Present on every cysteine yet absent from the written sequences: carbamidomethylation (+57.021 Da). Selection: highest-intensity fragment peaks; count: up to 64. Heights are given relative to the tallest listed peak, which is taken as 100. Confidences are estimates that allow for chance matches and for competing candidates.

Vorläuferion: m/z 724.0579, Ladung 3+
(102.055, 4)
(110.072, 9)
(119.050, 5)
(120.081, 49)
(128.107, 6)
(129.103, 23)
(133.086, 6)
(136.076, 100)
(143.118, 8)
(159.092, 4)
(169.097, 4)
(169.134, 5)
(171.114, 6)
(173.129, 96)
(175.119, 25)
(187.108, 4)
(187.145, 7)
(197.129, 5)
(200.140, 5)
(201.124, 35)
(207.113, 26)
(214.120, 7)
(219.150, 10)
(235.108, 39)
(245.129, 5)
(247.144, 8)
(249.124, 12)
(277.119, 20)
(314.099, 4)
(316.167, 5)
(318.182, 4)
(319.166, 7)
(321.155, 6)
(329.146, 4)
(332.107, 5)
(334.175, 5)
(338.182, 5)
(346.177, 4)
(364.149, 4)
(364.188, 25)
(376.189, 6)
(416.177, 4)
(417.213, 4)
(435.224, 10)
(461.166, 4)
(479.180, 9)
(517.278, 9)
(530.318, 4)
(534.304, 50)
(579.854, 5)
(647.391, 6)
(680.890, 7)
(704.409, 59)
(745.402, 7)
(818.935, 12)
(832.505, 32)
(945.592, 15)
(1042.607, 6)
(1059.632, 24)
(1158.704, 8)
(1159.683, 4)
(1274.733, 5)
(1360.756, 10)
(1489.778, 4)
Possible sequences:
- SIYAVFESDVNLKGIPVYR [confident]
Modified residues: none
Calculated monoisotopic mass: 2169.1470 Da
Matched intensity: 88%
Taxon: Homo sapiens
Ion assignments:
175.119: y1
338.182: y2
534.304: y4
647.391: y5
704.409: y6
832.505: y7
945.592: y8
1059.632: y9
530.318: y9^2
1158.704: y10
579.854: y10^2
1360.756: y12
680.890: y12^2
745.402: y13^2
201.124: b2
364.188: b3
435.224: b4
818.935: b15^2
321.155: y2-NH3
517.278: y4-NH3
1042.607: y9-NH3
346.177: b3-H2O
417.213: b4-H2O
173.129: a2
143.118: int(AV-CO)
169.134: int(PV-CO)
171.114: int(AV)
197.129: int(PV)
207.113: int(YA-CO)
214.120: int(VN)
219.150: int(VF-CO)
235.108: int(YA)
247.144: int(VF)
249.124: int(FE-CO)
277.119: int(FE)
314.099: int(ESD-H2O)
318.182: int(AVF)
329.146: int(DVN)
332.107: int(ESD)
334.175: int(YAV)
364.149: int(FES)
376.189: int(VFE)
416.177: int(SDVN)
479.180: int(FESD)
102.055: Imm-E
120.081: Imm-F
136.076: Imm-Y

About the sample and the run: Derived from Homo sapiens. Sample details: material: peripheral blood mononuclear cells; treatment: inflammatory stimulation; extract: cytoplasmic protein fraction; method: Q Exactive, shotgun LC-MS/MS. Enzyme: trypsin. Fragmentation = HCD.